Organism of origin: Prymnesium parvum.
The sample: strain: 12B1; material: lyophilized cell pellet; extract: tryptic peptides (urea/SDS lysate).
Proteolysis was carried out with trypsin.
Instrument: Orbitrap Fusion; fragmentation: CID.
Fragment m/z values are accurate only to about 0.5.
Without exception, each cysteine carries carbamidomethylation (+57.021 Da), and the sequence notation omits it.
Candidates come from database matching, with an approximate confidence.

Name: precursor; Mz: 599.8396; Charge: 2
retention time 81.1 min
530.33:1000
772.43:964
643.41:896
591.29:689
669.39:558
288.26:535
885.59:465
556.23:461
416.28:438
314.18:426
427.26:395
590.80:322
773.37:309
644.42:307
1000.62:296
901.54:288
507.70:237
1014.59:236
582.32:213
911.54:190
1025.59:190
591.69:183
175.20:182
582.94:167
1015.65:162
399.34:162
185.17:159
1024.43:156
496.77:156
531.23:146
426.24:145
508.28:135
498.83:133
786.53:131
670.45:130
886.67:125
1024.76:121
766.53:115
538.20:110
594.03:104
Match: LAELELNQLR, 0.99
Modified residues: none
Formula: C52H91N15O17
Explained intensity: 77%
Bonds covered: 8 of 9
Protein match: At4g15545-like C-terminal domain-containing protein (AB1Y20_017622, A0AB34JNP7)
Position in protein: 31-40
Residues whose order the peaks leave open: L1-A2
Assigned peaks: y4 (530.33), y6 (772.43), y5 (643.41), precursor-H2O++ (591.29), b6 (669.39), y2 (288.26), y7 (885.59), b5 (556.23), y3 (416.28), b3 (314.18), b4 (427.26), y6 13C (773.37), y5 13C (644.42), y8++ (507.70), y8 (1014.59), b8 (911.54), y1 (175.20), y8 13C (1015.65), a4 or y3-NH3 (399.34), b2 (185.17), y4 13C (531.23), y8-H2O++ (498.83), b6 13C (670.45), y7 13C (886.67)